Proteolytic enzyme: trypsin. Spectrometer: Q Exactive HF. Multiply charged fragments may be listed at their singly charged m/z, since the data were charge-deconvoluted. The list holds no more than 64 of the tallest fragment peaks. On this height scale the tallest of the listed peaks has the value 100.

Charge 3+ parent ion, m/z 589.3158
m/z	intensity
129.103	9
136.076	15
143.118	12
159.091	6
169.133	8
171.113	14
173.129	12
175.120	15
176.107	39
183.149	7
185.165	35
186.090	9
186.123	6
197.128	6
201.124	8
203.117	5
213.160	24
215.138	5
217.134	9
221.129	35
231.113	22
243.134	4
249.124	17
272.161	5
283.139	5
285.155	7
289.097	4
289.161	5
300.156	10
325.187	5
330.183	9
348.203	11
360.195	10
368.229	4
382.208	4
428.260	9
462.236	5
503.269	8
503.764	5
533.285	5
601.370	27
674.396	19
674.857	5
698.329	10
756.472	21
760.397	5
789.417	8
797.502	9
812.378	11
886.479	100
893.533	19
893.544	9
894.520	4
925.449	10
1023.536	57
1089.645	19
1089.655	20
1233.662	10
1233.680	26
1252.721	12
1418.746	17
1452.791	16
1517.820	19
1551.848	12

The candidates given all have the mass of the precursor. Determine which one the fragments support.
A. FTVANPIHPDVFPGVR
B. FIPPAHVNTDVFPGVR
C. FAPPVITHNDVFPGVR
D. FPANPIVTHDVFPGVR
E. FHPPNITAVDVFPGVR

A
Matches (b and y ions) = 10 for A, 4 for B, 4 for C, 4 for D and 4 for E.

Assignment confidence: firm, 99%
Peak labels: 143.118 int. VA-28 | 171.113 int. VA | 173.129 int. TV-28 | 175.120 y1 | 201.124 int. TV | 221.129 a2 | 231.113 b2-18 | 249.124 b2 | 272.161 int. TVA | 283.139 int. ANP | 285.155 int. VAN | 325.187 int. NPI | 330.183 b3-18 | 348.203 int. PIH | 382.208 int. VANP | 428.260 y4 | 503.269 y9-18^2+ | 503.764 y9-17^2+ | 674.396 y6 | 789.417 y7 | 886.479 y8 | 1023.536 y9 | 1233.680 y11 | 1418.746 y13 | 1517.820 y14